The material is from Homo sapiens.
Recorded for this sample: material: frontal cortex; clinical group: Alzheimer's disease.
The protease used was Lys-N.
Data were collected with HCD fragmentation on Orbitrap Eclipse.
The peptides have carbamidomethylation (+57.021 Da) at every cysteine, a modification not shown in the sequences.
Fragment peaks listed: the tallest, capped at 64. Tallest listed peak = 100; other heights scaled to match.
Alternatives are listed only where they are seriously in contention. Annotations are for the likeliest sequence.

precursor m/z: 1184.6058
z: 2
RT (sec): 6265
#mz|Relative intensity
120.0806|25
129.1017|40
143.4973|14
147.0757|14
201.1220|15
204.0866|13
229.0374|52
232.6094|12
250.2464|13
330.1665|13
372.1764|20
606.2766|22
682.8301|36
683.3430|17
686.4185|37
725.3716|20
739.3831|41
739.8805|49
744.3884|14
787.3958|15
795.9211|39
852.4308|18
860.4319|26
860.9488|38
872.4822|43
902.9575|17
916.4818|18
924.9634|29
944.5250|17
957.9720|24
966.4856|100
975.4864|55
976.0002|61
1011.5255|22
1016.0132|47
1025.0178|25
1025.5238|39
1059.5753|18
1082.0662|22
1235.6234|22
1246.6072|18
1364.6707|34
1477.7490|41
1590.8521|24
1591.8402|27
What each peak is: [(686.4185, "b6"), (872.4822, "b8"), (1235.6234, "b11"), (1364.6707, "b12"), (1477.7490, "b13"), (739.3831, "b13^2"), (795.9211, "b14^2"), (924.9634, "b16^2"), (975.4864, "b17^2"), (1025.0178, "b18^2"), (966.4856, "b17-H2O^2"), (1016.0132, "b18-H2O^2"), (201.1220, "int. TV"), (330.1665, "int. ETV"), (372.1764, "int. EEI"), (120.0806, "imm(F)"), (739.8805, "b13^2+i"), (1025.5238, "b18^2+i")]
Proposed peptide: KKTSQIGESFEEILEETVIST - 99%
PTMs: none | Monoisotopic mass: 2367.2057 Da | Precursor mass error: -3.7 ppm | Intensity explained: 52% | Protein match: Alpha-internexin (INA, Q16352) | Location: 461-481 | Species: Homo sapiens